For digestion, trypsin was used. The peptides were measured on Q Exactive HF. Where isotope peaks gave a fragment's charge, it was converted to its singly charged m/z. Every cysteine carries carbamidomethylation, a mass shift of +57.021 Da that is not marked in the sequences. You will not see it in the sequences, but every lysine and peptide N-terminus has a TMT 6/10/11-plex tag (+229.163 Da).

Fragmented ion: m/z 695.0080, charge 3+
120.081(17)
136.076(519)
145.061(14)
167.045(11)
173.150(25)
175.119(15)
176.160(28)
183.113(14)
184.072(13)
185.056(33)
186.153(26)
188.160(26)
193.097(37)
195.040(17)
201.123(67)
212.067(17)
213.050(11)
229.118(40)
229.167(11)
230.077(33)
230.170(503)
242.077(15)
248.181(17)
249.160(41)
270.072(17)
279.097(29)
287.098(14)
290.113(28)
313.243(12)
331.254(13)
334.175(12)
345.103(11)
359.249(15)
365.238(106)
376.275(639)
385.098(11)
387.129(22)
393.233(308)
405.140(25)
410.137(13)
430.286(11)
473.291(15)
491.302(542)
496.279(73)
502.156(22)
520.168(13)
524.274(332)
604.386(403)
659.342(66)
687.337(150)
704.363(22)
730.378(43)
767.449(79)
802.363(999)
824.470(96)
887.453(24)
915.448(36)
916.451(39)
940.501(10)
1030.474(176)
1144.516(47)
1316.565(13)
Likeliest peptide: YMYDIDNN[Deamidated]GYLDK [almost certain, 98%]
Mods: deamidation on N8
Mass error: +0.0 ppm
Share of listed intensity explained: 89%
Precursor neutral mass: 2082.002 Da
Explained peaks:
- imm(Y), 136.076
- internal DI-CO, 201.123
- internal DI, 229.118
- internal DN, 230.077
- intact tag, 230.170
- internal YD, 279.097
- internal NN[Deamidated]G, 287.098
- internal GYL, 334.175
- internal DNN[Deamidated], 345.103
- y_1-NH3, 359.249
- a_1, 365.238
- y_1, 376.275
- b_1, 393.233
- internal MYD, 410.137
- y_2-H2O, 473.291
- y_2, 491.302
- a_2, 496.279
- b_2, 524.274
- y_3, 604.386
- a_3, 659.342
- b_3, 687.337
- y_4, 767.449
- b_4, 802.363
- y_5, 824.470
- a_5, 887.453
- b_5, 915.448
- b_5 isotope, 916.451
- b_6, 1030.474
- b_7, 1144.516
- b_9, 1316.565